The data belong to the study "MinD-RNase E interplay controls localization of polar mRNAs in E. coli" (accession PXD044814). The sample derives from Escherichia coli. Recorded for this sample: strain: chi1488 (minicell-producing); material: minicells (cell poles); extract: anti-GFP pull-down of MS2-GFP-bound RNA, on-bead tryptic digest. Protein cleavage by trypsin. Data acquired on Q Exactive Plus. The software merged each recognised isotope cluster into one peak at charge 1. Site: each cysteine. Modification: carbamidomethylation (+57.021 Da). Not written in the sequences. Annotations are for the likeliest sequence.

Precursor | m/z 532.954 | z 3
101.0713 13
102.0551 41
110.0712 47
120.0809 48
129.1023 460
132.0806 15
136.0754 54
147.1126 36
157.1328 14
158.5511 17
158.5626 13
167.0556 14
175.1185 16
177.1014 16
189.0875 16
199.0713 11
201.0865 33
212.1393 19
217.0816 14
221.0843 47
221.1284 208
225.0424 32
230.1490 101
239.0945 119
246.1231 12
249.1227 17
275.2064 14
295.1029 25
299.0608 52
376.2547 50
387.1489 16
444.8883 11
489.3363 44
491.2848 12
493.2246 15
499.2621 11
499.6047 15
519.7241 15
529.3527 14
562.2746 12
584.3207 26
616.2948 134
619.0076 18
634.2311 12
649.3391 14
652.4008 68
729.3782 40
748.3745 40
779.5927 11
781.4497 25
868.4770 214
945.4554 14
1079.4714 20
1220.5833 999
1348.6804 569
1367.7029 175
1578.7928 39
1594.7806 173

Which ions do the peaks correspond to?
ion	m/z
y1	147.1126
y2	275.2064
y3	376.2547
y4	489.3363
y5	652.4008
y6	781.4497
y7	868.4770
y8++	491.2848
y10++	584.3207
y12	1367.7029
b2	230.1490
b6	616.2948
b7	729.3782
b9	945.4554
y1-H2O	129.1023
b2-H2O	212.1393
internal AEAD	387.1489
immonium E	102.0551
immonium Y	136.0754

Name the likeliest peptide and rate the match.
- TKAEADISEYITKK | almost certain, 99%

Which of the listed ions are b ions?
b2, b6, b7 and b9.

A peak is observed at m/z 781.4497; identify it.
m/z 781.4497 = y6; the last 6 residues (EYITKK), charge 1+.

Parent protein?
Protein GnsB (gnsB, P77695), residues 8 to 21.

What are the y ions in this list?
y1, y2, y3, y4, y5, y6, y7, y8, y10 and y12.